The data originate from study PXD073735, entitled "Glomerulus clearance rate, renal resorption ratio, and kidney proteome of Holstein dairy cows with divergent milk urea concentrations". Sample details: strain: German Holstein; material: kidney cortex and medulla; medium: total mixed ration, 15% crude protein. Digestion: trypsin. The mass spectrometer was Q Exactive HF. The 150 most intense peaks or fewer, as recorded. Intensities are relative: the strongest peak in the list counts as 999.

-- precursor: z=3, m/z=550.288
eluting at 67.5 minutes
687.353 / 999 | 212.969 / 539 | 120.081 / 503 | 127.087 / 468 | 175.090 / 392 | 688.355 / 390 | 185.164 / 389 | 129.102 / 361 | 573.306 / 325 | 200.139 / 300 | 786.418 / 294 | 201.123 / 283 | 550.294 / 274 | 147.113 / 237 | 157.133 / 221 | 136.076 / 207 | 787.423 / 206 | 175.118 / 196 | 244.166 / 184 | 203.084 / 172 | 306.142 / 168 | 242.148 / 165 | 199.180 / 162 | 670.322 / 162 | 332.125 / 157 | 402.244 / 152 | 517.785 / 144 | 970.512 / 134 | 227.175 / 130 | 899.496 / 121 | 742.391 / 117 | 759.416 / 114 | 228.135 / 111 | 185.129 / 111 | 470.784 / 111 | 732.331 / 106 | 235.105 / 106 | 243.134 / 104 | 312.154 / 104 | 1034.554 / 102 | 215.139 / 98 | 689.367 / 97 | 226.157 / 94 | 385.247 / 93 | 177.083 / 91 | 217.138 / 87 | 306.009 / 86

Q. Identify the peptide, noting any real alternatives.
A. AMELSFALVNGNNIR
Conf.: 0.99
Alternative assignments: nothing close

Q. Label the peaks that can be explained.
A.
immonium F	120.081
a2+	175.090
y1+	175.118
b2+	203.084
internal SFA	306.142
b3+	332.125
y3+	402.244
y5+	573.306
y6-NH3+	670.322
y6+	687.353
y6+ iso1	688.355
b7-H2O+	732.331
y7+	786.418
y7+ iso1	787.423
y8+	899.496